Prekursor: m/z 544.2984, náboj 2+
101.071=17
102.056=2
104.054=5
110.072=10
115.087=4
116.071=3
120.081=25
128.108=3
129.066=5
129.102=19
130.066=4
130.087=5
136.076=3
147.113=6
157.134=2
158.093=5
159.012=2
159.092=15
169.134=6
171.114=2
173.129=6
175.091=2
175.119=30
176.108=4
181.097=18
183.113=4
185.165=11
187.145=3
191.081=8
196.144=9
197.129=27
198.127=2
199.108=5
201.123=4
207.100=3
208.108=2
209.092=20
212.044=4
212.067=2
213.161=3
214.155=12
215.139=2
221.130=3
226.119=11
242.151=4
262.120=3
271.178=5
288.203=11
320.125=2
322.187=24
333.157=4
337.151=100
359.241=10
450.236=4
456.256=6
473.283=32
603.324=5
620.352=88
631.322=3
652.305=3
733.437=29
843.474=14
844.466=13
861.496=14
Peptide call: EPQIFNAIR
Probability correct: 99%
PTMs: none | Formula: C49H78N14O14 | Precursor mass error: +0.0 ppm | Intensity explained: 64% | Bond coverage: 7 of 8 | Protein's organism: Bacillus subtilis | Order not shown by the fragments: E1-P2
Assigned peaks: 337.151 (b3-H2O) | 620.352 (y5) | 473.283 (y4) | 175.119 (y1) | 733.437 (y6) | 120.081 (immonium F) | 209.092 (b2-H2O) | 101.071 (immonium Q) | 861.496 (y7) | 844.466 (y7-NH3) | 214.155 (int QI-CO) | 226.119 (int PQ) | 288.203 (y2) | 359.241 (y3) | 456.256 (y4-NH3) | 603.324 (y5-NH3) | 199.108 (a2) | 271.178 (y2-NH3) | 158.093 (y1-NH3) | 450.236 (b4-H2O) | 333.157 (int FNA) | 242.151 (int QI) | 262.120 (int FN) | 102.056 (a1)

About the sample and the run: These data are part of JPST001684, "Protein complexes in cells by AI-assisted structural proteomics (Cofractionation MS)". Derived from Bacillus subtilis subsp. subtilis str. 168. Sample details: strain: 168. Proteins were subjected to digestion with trypsin. Instrument = Q Exactive.